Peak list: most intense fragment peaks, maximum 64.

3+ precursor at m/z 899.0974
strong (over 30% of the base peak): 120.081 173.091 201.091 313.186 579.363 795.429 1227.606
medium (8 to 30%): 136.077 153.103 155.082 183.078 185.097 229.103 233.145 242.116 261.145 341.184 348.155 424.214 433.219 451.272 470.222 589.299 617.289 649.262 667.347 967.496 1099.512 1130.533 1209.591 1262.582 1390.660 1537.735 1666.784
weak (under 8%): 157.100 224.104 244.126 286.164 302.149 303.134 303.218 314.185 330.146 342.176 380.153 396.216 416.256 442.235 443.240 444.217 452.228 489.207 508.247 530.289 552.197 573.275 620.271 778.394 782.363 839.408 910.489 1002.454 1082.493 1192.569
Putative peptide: EAFLPMPSGVEFYPYGDTDYLRK
Reliability: very likely
Could also be: n/a
Modified residues: none
Precursor error: +1.0 ppm
Explained intensity: 55%
Bonds covered: 10 of 22
Source protein: Acetylornithine aminotransferase (argD, Q59282)
Neutral mass: 2694.270 Da
Residues the ladder does not order: E1-F3, L4-V10, G16-D17, T18-D19, Y20-L21, R22-K23
Ions assigned: 120.081 (Imm-F), 1227.606 (y10+), 579.363 (y4+), 173.091 (a2+), 795.429 (y6+), 242.116 (int(PSG)), 136.077 (Imm-Y), 470.222 (int(PSGVE)), 1537.735 (y12+), 1130.533 (y9+), 967.496 (y8+), 348.155 (b3+), 1666.784 (y13+), 1390.660 (y11+), 183.078 (b2-H2O+), 341.184 (int(PSGV)), 229.103 (int(PM)), 1209.591 (y10-H2O+), 224.104 (int(PSG-H2O)), 330.146 (b3-H2O+), 778.394 (y6-NH3+), 303.218 (y2+)

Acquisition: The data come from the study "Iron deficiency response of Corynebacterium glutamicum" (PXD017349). The sample derives from Corynebacterium glutamicum ATCC 13032. Recorded for this sample: strain: ATCC 13032; genotype: wild type; material: cells; medium: glucose minimal medium; time: late exponential phase; treatment: regular iron; dose: 36 µM iron. Proteins were digested with trypsin. The data come from TripleTOF 6600.